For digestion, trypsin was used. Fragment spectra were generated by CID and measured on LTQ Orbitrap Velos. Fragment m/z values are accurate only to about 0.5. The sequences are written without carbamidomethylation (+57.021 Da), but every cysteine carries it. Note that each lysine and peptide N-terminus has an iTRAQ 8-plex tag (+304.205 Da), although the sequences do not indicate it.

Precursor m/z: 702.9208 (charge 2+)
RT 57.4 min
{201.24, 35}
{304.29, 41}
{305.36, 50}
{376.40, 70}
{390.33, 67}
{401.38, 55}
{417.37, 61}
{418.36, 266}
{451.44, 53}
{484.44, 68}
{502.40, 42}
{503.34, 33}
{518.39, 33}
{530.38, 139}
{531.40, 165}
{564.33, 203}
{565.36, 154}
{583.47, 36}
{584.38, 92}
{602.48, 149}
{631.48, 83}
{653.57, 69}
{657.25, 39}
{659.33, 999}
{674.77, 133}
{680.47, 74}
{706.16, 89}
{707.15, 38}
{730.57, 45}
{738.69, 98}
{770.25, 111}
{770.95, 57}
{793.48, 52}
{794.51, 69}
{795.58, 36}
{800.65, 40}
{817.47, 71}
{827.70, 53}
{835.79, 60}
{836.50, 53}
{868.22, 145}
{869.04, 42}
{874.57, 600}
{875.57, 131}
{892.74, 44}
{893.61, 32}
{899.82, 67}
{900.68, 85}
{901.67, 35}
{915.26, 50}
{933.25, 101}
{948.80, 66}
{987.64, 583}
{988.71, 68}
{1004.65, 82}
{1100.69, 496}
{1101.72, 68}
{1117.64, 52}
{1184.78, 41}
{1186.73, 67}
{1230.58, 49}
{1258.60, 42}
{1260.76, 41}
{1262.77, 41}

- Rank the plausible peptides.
  1) LIGSAEELIR 0.99

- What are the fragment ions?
  401.38 = y3, 530.38 = y4, 659.33 = y5, 730.57 = y6, 817.47 = y7, 874.57 = y8, 987.64 = y9, 418.36 = b1, 531.40 = b2, 875.57 = b6, 1004.65 = b7, 1117.64 = b8, 1100.69 = b8-NH3, 390.33 = a1, 988.71 = y9 isotope, 1101.72 = b8-NH3 isotope

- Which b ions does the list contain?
  b1, b2, b6, b7 and b8.

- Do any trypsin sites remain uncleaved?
  None present.